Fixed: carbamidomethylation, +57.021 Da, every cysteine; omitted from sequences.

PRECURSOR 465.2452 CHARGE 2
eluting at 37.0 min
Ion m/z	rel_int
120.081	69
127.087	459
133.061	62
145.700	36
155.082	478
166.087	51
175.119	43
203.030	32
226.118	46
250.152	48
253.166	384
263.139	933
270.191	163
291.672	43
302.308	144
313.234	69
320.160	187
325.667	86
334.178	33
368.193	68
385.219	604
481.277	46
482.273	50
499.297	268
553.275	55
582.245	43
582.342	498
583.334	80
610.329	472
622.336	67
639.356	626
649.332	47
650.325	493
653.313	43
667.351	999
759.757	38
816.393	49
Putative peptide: IRDPQGPF
Probability correct: 99%
Monoisotopic mass: 928.4767 Da; Explained intensity: 80%; Bond coverage: 7 of 7; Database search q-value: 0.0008; Protein: Mucin-2 (Fcgbpl1, E9PVG8); Protein's organism: Mus musculus; Termini: one end was not made by the enzyme
Peak labels: b6 (667.351), y2 (263.139), a6 (639.356), b3 (385.219), b6-NH3 (650.325), int GP (155.082), b5 (610.329), int GP-CO (127.087), b2-NH3 (253.166), y3 (320.160), b2 (270.191), b6-NH3++ (325.667), Imm-F (120.081), b3-NH3 (368.193), y1 (166.087), b4 (482.273), y7 (816.393), b6-H2O (649.332), int PQ (226.118), b6++ (334.178)

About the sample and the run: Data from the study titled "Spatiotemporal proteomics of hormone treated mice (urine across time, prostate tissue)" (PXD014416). The material is from Mus musculus. The sample: material: prostate; treatment: untreated; time: 8 weeks. Digestion of the proteins employed trypsin. Instrument: Q Exactive; fragmentation: HCD.